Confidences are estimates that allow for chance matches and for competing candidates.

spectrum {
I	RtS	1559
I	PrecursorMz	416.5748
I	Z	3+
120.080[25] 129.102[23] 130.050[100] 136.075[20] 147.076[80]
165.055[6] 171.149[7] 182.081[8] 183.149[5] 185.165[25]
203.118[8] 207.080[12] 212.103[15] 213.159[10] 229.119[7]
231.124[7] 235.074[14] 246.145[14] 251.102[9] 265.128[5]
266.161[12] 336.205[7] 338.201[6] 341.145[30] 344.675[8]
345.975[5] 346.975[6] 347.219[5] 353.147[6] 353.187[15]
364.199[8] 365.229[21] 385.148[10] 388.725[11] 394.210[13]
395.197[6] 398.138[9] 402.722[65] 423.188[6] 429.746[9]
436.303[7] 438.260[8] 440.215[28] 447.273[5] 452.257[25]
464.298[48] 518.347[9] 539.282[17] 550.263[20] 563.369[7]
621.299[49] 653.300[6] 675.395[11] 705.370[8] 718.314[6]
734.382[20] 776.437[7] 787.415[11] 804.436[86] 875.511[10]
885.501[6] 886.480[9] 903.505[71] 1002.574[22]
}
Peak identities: 147.076 = y1 +Q, 246.145 = y2 +V, 266.161 = b2 +KH, 365.229 = b3 +V, 464.298 = b4 +V, 675.395 = b6 +PN, 338.201 = b6(2+), 804.436 = b7 +E, 402.722 = b7(2+), 903.505 = b8 +V, 452.257 = b8(2+), 1002.574 = b9 +V, 130.050 = y1-NH3, 229.119 = y2-NH3, 347.219 = b3-H2O, 447.273 = b4-NH3, 787.415 = b7-NH3, 394.210 = b7-NH3(2+), 885.501 = b8-H2O, 886.480 = b8-NH3, 436.303 = a4, 776.437 = a7, 875.511 = a8, 212.103 = internal PN, 336.205 = internal HVV, 341.145 = internal PNE, 440.215 = internal VPNE, 539.282 = internal PNEVV
Proposed sequence: KHVVPNEVVVQ [high]
PTMs: none; Mass error: -0.6 ppm; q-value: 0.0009; Precursor neutral mass: 1246.703 Da; Residues the ladder does not order: K1-H2, P5-N6

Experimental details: Sample from Homo sapiens. Protein cleavage by chymotrypsin. Data were collected with HCD fragmentation on Orbitrap Eclipse.